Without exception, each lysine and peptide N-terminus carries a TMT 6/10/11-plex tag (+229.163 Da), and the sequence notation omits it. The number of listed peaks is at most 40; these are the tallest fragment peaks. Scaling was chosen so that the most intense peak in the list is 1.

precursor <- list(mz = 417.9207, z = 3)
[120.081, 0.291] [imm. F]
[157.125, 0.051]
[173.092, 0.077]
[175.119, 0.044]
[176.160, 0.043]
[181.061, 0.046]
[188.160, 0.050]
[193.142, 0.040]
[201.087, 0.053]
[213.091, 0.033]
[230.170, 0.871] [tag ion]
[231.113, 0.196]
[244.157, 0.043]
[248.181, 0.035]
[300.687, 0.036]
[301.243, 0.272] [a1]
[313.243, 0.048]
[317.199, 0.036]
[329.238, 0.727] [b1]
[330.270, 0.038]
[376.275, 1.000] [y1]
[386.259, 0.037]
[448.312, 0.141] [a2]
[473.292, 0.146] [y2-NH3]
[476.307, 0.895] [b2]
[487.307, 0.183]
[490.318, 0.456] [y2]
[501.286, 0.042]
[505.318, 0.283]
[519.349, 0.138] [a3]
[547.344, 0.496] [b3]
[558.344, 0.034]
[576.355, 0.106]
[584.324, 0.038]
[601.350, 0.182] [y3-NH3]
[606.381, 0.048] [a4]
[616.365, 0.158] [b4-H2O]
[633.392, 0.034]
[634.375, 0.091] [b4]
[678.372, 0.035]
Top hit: VFASQNK
Probability: 98%
Modifications: only the fixed ones
Elemental formula: C51[13C]8H96N12[15N]2O15
Monoisotopic mass: 1250.7389 Da
Precursor error: +1.1 ppm
Bond coverage: 6 of 6

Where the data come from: Sample organism: Drosophila melanogaster. Experimental condition: run type: fraction series; strain: w1118; material: thorax (skeletal muscle), male; mixed conditions: age 1 week and 8 weeks; fraction: 7. Digestion enzyme: trypsin. Peptides were fragmented with HCD and the spectra were recorded on Orbitrap Fusion.